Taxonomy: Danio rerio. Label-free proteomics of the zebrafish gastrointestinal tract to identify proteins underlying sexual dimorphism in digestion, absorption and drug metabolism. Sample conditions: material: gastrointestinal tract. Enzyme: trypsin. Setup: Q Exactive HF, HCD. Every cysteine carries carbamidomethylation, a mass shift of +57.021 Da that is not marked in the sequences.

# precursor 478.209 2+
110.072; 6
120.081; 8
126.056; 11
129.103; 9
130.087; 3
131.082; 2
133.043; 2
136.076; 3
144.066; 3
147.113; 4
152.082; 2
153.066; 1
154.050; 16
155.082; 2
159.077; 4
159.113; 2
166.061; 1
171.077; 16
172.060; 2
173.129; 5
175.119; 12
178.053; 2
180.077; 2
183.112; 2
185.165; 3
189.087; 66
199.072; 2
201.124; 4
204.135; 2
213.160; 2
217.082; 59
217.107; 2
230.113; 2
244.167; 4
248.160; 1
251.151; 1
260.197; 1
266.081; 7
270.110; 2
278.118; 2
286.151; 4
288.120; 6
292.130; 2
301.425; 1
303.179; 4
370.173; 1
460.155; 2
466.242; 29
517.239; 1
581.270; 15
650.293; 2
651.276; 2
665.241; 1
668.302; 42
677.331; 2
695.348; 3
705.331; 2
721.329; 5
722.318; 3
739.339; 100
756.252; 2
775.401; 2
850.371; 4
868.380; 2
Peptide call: SEASDYQR
Conf.: 99%
PTMs: none | Elemental formula: C38H58N12O17 | Theoretical neutral mass: 954.4043 Da | Intensity explained: 72% | Cleavages seen: 7 of 7 | From protein: Transmembrane protein 256 (tmem256, Q568J8) | Order not fixed by the main ion series: none
Matched peaks: int AS-CO at 131.082 | immonium Y at 136.076 | int AS at 159.077 | y1 at 175.119 | a2 at 189.087 | b2-H2O at 199.072 | b2 at 217.082 | b3-H2O at 270.110 | y2-NH3 at 286.151 | b3 at 288.120 | int YQ at 292.130 | y2 at 303.179 | y6(2+) at 370.173 | y3 at 466.242 | y4 at 581.270 | y5-H2O at 650.293 | y5-NH3 at 651.276 | y5 at 668.302 | y6-H2O at 721.329 | y6-NH3 at 722.318 | y6 at 739.339 | y7-H2O at 850.371 | y7 at 868.380